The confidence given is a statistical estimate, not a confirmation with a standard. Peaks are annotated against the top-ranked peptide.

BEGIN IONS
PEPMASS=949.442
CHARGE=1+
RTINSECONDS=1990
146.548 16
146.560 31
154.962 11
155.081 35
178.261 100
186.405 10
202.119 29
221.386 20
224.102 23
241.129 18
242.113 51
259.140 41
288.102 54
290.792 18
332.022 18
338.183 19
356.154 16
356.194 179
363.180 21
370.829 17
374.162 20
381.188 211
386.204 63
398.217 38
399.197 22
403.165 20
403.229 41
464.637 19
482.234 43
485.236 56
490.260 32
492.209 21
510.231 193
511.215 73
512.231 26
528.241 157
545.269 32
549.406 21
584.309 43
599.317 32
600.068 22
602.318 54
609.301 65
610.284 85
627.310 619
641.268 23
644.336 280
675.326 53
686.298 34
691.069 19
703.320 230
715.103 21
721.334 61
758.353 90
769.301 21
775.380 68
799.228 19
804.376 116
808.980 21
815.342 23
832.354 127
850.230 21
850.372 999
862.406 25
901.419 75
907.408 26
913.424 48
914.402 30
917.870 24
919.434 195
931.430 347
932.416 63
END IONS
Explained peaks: 403.229 -> y3 +REV, 490.260 -> y4 +S, 644.336 -> y6 +PG, 775.380 -> y7 +M, 862.406 -> y8 +S, 403.165 -> b4, 703.320 -> b7 +GSR, 832.354 -> b8 +E, 627.310 -> y6-NH3, 758.353 -> y7-NH3, 686.298 -> b7-NH3, 815.342 -> b8-NH3, 675.326 -> a7, 931.430 -> parent-H2O, 932.416 -> parent-NH3, 224.102 -> internal-PGS-H2O, 242.113 -> internal-PGS, 398.217 -> internal-PGSR
Peptide: SSMPGSREV
Match probability: 0.99
PTMs: none
Chemical formula: C37H64N12O15S
Calculated monoisotopic mass: 948.4335 Da
Matched intensity: 37%
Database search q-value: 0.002
Source protein: Receptor-type tyrosine-protein kinase FLT3 (FLT3, P36888)
Residues: 735-743
Order not fixed by the main ion series: none

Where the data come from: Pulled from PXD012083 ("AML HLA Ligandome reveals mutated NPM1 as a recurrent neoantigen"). The sample was taken from Homo sapiens. Sample conditions: clinical group: acute myeloid leukemia; extract: HLA-bound peptides (immunoprecipitation). No digest: the peptides were measured without adding a protease. How were the ions fragmented? By HCD.